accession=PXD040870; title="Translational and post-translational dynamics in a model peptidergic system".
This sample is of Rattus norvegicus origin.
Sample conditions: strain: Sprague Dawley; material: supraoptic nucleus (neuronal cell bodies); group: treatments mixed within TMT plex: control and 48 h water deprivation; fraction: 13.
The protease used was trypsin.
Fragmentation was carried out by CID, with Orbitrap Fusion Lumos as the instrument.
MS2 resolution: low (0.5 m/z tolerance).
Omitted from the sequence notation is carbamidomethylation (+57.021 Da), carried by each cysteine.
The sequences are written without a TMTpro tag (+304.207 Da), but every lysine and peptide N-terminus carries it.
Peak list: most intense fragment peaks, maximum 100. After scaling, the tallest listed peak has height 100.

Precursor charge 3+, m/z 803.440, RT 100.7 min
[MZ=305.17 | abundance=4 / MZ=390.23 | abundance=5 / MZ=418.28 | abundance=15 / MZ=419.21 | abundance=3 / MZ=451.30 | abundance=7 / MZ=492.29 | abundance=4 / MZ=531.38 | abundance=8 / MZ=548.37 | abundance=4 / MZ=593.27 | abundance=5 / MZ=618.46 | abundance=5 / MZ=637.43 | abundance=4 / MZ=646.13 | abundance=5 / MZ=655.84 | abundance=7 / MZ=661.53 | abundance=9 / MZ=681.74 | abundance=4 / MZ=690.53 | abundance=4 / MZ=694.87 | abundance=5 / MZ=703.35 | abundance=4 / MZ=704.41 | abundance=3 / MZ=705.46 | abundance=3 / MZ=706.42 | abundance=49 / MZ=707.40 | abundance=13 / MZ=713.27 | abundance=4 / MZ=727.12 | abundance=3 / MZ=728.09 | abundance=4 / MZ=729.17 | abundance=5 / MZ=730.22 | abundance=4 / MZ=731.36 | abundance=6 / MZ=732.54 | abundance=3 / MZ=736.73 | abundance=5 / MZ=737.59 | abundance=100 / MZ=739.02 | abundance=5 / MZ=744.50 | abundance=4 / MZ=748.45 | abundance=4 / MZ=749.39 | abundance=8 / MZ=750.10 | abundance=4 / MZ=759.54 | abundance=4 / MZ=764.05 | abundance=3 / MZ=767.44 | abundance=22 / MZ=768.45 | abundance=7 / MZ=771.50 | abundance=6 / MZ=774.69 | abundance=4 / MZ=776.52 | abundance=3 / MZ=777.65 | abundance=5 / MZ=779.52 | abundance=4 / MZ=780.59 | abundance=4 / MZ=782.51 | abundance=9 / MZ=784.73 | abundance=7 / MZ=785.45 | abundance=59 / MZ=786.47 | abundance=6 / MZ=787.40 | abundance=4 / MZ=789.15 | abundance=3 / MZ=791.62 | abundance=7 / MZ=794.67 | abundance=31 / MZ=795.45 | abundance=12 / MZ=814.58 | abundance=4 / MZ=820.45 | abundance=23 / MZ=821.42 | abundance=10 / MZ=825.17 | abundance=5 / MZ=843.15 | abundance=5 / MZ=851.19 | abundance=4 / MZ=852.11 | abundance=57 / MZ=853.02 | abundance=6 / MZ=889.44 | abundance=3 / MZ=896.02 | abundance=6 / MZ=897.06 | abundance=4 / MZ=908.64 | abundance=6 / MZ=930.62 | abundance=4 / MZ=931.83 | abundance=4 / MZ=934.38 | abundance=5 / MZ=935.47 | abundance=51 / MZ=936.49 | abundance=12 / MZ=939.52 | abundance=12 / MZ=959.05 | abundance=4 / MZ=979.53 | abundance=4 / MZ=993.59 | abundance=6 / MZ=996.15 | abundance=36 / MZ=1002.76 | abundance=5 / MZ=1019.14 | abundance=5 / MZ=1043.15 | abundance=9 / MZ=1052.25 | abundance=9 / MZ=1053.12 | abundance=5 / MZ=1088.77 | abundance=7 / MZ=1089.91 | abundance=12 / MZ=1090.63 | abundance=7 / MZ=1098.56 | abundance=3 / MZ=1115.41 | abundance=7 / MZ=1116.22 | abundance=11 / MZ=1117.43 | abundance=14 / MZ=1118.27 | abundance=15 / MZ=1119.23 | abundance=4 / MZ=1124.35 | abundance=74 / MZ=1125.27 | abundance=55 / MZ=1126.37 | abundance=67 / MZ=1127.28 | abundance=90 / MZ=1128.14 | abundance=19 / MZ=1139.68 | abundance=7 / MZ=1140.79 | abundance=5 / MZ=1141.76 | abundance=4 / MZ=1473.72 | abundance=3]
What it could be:
- ILSSDDYGKDLTSVMR, 99%
Intensity explained: 45% | Protein: Spectrin beta chain (Sptbn1, A6JQC5) | Protein positions: 660-675 | Organism: Rattus norvegicus | Observed mass: 2407.298 Da
Assignments: 492.29 [y4]; 593.27 [y5]; 706.42 [y6]; 821.42 [y7]; 655.84 [y9++]; 1473.72 [y10]; 737.59 [y10++]; 896.02 [y13++]; 939.52 [y14++]; 996.15 [y15++]; 418.28 [b1]; 531.38 [b2]; 705.46 [b4]; 820.45 [b5]; 935.47 [b6]; 1098.56 [b7]; 794.67 [b9++]; 852.11 [b10++]; 908.64 [b11++]; 959.05 [b12++]; 1052.25 [b14++]; 1117.43 [b15++]; 785.45 [b9-H2O++]; 1043.15 [b14-H2O++]; 419.21 [b1 iso1]; 707.40 [y6 iso1]; 936.49 [b6 iso1]